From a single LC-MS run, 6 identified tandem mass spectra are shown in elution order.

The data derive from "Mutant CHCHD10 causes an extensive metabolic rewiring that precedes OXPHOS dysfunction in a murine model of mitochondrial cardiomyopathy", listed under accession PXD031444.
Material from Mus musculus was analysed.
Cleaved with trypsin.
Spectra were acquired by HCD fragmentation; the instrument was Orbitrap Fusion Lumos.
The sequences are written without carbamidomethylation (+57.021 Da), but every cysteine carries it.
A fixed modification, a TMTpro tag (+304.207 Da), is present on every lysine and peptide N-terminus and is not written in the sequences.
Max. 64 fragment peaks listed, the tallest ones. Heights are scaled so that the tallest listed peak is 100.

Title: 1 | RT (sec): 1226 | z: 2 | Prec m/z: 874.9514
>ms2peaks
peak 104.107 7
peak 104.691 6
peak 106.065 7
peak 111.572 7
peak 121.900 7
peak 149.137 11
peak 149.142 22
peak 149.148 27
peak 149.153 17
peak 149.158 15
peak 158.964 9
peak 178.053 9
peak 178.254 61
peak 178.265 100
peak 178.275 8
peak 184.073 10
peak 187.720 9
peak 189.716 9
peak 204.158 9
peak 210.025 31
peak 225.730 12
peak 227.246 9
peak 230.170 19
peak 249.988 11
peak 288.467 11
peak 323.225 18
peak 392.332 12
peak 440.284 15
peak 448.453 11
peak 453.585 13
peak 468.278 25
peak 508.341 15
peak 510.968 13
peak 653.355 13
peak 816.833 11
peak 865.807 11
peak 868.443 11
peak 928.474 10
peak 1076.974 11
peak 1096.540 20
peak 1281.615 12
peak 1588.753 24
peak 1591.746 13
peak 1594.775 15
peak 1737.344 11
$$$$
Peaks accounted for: y2 = 508.341 | y5 = 868.443 | y8 = 1096.540 | y10 = 1281.615 | b1 = 468.278 | b3 = 653.355 | a1 = 440.284
Top candidate: YGQGGNCAEGK [0.90]
Backbone bonds with an ion: 4 of 10 | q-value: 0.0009 | Protein match: Secernin-3 (Scrn3, Q3TMH2) | Species: Mus musculus | Order not fixed by the main ion series: G2-Q3, G4-N6, C7-E9, G10-K11

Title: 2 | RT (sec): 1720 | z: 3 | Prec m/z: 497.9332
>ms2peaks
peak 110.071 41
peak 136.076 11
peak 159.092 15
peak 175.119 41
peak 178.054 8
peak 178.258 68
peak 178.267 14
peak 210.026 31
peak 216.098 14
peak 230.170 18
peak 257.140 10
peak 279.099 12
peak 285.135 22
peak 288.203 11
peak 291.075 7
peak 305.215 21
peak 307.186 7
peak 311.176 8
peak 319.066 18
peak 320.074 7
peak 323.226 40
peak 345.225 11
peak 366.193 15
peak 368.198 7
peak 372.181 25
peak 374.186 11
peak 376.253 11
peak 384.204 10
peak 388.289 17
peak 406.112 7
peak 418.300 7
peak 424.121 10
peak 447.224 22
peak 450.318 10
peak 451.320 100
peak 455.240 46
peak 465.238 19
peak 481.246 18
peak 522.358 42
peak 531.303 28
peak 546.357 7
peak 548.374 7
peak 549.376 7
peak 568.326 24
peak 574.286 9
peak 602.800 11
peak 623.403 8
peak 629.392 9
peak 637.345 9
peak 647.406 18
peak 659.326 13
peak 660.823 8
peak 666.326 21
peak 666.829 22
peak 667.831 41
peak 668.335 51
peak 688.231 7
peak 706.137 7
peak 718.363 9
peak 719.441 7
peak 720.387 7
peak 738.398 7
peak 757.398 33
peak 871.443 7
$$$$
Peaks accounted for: y1 = 175.119 | y2 = 288.203 | y3 = 345.225 | y4 = 531.303 | y6 = 757.398 | y7 = 871.443 | b2^2+ = 311.176 | b3^2+ = 368.198 | b5^2+ = 481.246 | b6^2+ = 574.286 | b7^2+ = 602.800 | b3-17 = 718.363 | imm. W = 159.092 | intact tag = 305.215
Top candidate: CRNPEWGLR [0.99]
Backbone bonds with an ion: 6 of 8 | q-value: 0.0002 | Protein match: Methyltransferase-like 26 (Mettl26, Q9DCS2) | Species: Mus musculus | Order not fixed by the main ion series: C1-R2, P4-E5

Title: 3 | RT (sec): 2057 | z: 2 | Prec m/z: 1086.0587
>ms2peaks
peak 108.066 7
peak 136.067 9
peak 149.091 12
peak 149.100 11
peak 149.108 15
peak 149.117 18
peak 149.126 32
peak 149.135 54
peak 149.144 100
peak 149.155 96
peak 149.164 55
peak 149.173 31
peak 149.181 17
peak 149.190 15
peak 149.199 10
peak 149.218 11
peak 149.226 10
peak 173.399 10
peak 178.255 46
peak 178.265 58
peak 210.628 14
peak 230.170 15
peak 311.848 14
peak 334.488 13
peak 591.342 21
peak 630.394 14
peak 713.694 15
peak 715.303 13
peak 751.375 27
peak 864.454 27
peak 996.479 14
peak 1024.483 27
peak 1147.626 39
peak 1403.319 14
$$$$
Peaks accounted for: y8 = 1147.626 | b3 = 591.342 | b4 = 751.375 | b5 = 864.454 | b6 = 1024.483
Top candidate: TGQCICPPNTTGEK [0.90]
Backbone bonds with an ion: 4 of 13 | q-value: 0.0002 | Protein match: Laminin subunit alpha-2 (Lama2, Q60675) | Species: Mus musculus | Order not fixed by the main ion series: T1-Q3, P7-K14

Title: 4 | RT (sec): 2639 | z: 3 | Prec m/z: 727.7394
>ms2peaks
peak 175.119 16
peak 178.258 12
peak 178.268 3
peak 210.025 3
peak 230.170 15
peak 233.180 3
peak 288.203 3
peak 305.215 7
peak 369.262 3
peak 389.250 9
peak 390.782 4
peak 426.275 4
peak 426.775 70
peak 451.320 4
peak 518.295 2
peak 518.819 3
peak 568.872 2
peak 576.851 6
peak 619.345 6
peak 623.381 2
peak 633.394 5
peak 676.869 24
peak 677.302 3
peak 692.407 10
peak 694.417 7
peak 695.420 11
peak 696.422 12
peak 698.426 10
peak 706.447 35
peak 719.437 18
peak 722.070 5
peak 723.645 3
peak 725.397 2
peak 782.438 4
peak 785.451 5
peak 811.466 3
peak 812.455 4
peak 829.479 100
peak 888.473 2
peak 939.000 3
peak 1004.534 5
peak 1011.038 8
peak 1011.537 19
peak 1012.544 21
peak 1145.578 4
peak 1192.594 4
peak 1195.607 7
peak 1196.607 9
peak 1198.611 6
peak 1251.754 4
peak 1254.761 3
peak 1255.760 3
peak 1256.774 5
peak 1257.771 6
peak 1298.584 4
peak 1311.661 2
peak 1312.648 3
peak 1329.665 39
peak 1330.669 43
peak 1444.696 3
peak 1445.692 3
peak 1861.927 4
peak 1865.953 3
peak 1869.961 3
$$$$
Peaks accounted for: y1 = 175.119 | y2 = 288.203 | y3 = 389.250 | y4 = 518.295 | y5 = 619.345 | y7 = 829.479 | y10 = 1145.578 | y12 = 1329.665 | y13 = 1444.696 | b1^2+ = 369.262 | b2^2+ = 426.775 | b4^2+ = 518.819 | b7^2+ = 676.869 | b8^2+ = 725.397 | y7-18 = 811.466 | y7-17 = 812.455 | y12-18 = 1311.661 | y12-17 = 1312.648 | b11-17^2+ = 888.473 | b12-17^2+ = 939.000 | p-17^3+ = 722.070 | intact tag = 305.215 | y12 iso1 = 1330.669 | y13 iso1 = 1445.692
Top candidate: KDPSSNDPLTETIR [0.99]
Backbone bonds with an ion: 10 of 13 | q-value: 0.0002 | Protein match: Murinoglobulin-1 (Mug1, P28665) | Species: Mus musculus | Order not fixed by the main ion series: P3-S4, S5-D7

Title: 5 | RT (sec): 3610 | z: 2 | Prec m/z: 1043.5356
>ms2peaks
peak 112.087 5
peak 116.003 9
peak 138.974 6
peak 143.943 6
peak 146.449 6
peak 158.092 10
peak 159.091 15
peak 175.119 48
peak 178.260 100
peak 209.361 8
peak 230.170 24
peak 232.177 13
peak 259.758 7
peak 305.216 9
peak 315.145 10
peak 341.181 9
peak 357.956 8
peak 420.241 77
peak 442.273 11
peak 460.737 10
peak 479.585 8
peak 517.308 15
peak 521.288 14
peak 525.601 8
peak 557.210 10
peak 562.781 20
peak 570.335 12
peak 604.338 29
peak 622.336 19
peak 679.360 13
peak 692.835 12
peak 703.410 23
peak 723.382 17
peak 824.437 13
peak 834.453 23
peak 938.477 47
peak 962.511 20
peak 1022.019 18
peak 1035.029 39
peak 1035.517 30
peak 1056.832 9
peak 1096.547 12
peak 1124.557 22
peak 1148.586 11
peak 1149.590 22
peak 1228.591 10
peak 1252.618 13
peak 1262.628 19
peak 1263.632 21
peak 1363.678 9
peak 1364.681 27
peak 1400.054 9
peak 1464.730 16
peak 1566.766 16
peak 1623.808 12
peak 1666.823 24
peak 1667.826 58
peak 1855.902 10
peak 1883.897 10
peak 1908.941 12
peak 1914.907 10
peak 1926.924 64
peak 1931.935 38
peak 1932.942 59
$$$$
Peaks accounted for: y1 = 175.119 | y5 = 517.308 | y6 = 604.338 | y7 = 703.410 | y8 = 834.453 | y9 = 962.511 | y10 = 1148.586 | y11 = 1262.628 | y12 = 1363.678 | y13 = 1464.730 | y15 = 1666.823 | b1 = 420.241 | b2 = 521.288 | b3 = 622.336 | b4 = 723.382 | b5 = 824.437 | b6 = 938.477 | b7 = 1124.557 | b8 = 1252.618 | y1-17 = 158.092 | p-17^2+ = 1035.029 | internal WQ = 315.145 | imm. R-17 = 112.087 | imm. W = 159.091 | intact tag = 305.216 | y11 iso1 = 1263.632
Top candidate: DTTTTNWQMVSATVAR [0.99]
Backbone bonds with an ion: 12 of 15 | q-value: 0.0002 | Protein match: Titin (Ttn, A2ASS6) | Species: Mus musculus | Order not fixed by the main ion series: A12-A15

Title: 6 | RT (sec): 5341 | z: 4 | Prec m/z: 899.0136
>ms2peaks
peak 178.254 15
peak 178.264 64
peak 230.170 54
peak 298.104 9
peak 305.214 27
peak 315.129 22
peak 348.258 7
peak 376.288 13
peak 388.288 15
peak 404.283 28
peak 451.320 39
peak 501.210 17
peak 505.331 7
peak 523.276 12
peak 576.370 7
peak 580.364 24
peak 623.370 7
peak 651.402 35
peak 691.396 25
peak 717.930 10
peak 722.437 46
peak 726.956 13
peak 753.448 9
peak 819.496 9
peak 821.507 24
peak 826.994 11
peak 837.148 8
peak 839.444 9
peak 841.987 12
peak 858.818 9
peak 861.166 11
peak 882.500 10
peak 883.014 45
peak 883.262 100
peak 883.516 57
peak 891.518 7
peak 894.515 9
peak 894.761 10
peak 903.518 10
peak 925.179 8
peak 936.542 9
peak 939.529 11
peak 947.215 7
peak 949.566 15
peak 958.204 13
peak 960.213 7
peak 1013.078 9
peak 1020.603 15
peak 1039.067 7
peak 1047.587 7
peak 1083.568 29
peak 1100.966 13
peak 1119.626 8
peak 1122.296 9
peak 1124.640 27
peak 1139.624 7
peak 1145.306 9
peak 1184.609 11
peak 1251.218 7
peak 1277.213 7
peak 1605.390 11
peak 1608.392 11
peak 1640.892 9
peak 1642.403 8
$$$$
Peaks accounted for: y1 = 451.320 | y2 = 580.364 | y3 = 651.402 | y4 = 722.437 | y5 = 821.507 | y6 = 949.566 | y7 = 1020.603 | y8^2+ = 726.956 | y10^2+ = 826.994 | y11^2+ = 891.518 | b1 = 404.283 | b2 = 505.331 | b3 = 576.370 | b4 = 691.396 | b10^2+ = 841.987 | a1 = 376.288 | p-64^4+ = 883.014 | p-18^4+ = 894.515 | p-17^4+ = 894.761 | intact tag = 305.214 | p-64^4+ iso1 = 883.262 | p-64^4+ iso2 = 883.516
Top candidate: VTADM[Oxidation]VKEALEEAEKAQVAAEK [0.99]
Backbone bonds with an ion: 15 of 21 | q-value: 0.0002 | Protein match: Laminin subunit beta-1 (Lamb1, P02469) | Species: Mus musculus | Order not fixed by the main ion series: M5-L10, A13-E14